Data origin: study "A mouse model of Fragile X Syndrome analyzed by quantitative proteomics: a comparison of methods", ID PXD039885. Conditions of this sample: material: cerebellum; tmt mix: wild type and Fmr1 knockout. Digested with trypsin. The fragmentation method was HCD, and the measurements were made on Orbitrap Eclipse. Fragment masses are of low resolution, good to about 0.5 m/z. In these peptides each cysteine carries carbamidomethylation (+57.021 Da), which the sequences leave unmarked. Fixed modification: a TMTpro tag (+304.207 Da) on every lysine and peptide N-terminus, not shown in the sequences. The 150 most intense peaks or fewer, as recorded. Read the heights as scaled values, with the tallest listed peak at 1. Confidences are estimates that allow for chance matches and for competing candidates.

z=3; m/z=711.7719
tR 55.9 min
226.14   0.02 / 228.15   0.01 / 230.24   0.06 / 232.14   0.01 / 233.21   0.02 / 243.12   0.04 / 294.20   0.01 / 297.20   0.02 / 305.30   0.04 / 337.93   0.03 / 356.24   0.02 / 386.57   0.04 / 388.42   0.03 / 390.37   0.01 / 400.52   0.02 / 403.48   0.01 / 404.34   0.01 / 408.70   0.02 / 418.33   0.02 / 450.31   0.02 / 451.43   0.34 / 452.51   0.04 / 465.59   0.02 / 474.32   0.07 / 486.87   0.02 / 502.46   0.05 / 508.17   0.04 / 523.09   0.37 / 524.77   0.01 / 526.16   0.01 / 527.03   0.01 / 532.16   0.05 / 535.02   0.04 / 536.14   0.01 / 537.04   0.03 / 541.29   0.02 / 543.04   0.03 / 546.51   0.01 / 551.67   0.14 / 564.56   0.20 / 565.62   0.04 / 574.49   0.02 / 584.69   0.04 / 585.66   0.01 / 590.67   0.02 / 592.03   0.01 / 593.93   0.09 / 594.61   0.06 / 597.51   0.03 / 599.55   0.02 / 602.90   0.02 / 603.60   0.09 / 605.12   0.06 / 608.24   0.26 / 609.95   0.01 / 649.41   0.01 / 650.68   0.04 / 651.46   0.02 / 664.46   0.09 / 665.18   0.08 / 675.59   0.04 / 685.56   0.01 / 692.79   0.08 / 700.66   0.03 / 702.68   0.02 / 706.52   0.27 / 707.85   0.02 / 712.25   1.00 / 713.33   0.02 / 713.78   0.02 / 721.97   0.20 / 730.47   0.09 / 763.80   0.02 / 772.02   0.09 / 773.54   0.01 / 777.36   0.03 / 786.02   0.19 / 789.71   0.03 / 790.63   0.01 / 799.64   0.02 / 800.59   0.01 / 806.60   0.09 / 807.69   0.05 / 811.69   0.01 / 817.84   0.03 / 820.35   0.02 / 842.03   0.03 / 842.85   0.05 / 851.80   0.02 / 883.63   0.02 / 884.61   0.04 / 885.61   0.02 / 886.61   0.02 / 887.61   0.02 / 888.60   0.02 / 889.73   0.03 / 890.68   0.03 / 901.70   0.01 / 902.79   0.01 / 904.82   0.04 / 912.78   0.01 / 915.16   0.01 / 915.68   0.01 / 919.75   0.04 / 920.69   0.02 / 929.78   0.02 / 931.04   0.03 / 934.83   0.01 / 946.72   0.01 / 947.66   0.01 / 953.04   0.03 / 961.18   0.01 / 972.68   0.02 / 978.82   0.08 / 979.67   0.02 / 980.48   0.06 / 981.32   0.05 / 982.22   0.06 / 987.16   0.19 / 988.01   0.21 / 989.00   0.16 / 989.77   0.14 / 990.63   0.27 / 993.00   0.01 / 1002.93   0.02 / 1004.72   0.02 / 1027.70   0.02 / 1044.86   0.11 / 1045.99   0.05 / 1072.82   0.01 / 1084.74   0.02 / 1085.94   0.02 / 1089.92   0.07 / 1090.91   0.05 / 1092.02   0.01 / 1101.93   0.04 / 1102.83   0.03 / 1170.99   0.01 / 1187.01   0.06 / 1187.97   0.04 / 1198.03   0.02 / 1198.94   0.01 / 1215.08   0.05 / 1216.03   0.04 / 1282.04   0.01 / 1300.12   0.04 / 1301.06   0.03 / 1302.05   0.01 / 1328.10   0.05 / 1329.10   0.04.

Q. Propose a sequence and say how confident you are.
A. LRQNLDGLLNQLK (prob. 99%)

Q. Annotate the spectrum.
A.
y1	451.43
y2	564.56
y3	692.79
y4	806.60
y5	919.75
y7	1089.92
b1	418.33
b2	574.49
b3	702.68
b5	929.78
b6	1044.86
b6++	523.09
b7	1101.93
b7++	551.67
b8++	608.24
b9	1328.10
b9++	664.46
y3-NH3	675.59
y1 M+1	452.51
y2 M+1	565.62
y4 M+1	807.69
y5 M+1	920.69
b6 M+1	1045.99
y7 M+1	1090.91
b7 M+1	1102.83
b9 M+1	1329.10

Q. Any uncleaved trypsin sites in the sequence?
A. Count: 1. Location: after R2.

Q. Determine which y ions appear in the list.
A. y1, y2, y3, y4, y5 and y7.

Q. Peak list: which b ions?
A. b1, b2, b3, b5, b6, b7, b8 and b9.

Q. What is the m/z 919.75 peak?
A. The ion y5 gives the peak at m/z 919.75; it corresponds to the last 5 residues (LNQLK), charge 1+.